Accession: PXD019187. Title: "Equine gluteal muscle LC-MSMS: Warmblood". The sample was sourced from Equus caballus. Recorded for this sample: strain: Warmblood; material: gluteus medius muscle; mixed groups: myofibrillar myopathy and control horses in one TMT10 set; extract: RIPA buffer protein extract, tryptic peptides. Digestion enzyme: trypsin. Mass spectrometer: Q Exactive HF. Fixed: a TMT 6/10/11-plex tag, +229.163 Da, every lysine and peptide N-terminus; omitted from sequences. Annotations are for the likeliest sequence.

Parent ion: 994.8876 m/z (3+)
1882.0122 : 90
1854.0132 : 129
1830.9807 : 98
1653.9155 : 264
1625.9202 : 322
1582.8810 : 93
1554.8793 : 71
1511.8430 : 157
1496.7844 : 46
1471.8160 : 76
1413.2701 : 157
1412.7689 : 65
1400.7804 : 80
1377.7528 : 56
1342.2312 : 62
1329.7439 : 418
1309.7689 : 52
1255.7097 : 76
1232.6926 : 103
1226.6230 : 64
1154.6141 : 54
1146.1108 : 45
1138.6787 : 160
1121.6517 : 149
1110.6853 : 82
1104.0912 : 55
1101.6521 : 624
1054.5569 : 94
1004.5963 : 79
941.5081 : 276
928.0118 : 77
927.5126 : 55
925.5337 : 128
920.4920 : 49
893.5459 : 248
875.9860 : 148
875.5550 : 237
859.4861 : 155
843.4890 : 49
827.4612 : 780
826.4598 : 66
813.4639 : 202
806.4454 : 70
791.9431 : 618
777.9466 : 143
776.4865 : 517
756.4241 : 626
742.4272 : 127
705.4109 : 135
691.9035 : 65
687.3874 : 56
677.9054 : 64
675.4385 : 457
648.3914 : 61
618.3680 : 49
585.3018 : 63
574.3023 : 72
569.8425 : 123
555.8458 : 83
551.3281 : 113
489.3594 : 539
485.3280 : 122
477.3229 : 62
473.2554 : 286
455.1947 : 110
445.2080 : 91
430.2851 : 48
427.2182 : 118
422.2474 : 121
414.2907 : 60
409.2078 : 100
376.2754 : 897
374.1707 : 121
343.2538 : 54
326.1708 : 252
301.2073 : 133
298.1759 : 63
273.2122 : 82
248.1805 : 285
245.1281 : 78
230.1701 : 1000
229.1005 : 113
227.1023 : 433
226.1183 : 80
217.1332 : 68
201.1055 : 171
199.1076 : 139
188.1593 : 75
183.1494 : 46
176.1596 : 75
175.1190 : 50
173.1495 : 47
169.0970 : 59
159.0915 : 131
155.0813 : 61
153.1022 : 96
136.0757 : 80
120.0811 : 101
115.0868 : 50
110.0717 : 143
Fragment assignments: [(376.28, "y1"), (489.36, "y2"), (675.44, "y3"), (776.49, "y4"), (875.56, "y5"), (1004.60, "y6"), (1101.65, "y7"), (551.33, "y7++"), (1232.69, "y8"), (1329.74, "y9"), (1400.78, "y10"), (1471.82, "y11"), (1255.71, "y20++"), (301.21, "b1"), (473.26, "b3"), (574.30, "b4"), (687.39, "b5"), (843.49, "b6"), (422.25, "b6++"), (1138.68, "b9"), (569.84, "b9++"), (618.37, "b10++"), (691.90, "b11++"), (1511.84, "b12"), (756.42, "b12++"), (1582.88, "b13"), (791.94, "b13++"), (1653.92, "b14"), (827.46, "b14++"), (875.99, "b15++"), (1882.01, "b16"), (941.51, "b16++"), (1054.56, "b18++"), (1104.09, "b19++"), (1154.61, "b20++"), (826.46, "b6-NH3"), (925.53, "b7-NH3"), (1121.65, "b9-NH3"), (1146.11, "b20-NH3++"), (273.21, "a1"), (1110.69, "a9"), (1554.88, "a13"), (1625.92, "a14"), (1854.01, "a16"), (169.10, "internal-AP"), (199.11, "internal-PE-CO"), (201.11, "internal-PM-CO"), (217.13, "internal-PF-CO"), (227.10, "internal-PE"), (229.10, "internal-PM"), (245.13, "internal-PF"), (326.17, "internal-PEV"), (374.17, "internal-PFE"), (427.22, "internal-PEVT"), (445.21, "internal-PFEA"), (455.19, "internal-PMPE"), (120.08, "F immonium"), (159.09, "W immonium"), (230.17, "whole tag")]
Suggested sequence: AGDTIRVPVPFEAAPMPEVTWLK
How sure: firm, 99%
Alternatives: none in contention
Share of listed intensity explained: 77%; Bond coverage: 19 of 22; Neutral mass: 2981.641 Da; Residues the ladder does not order: G2-D3, V7-V9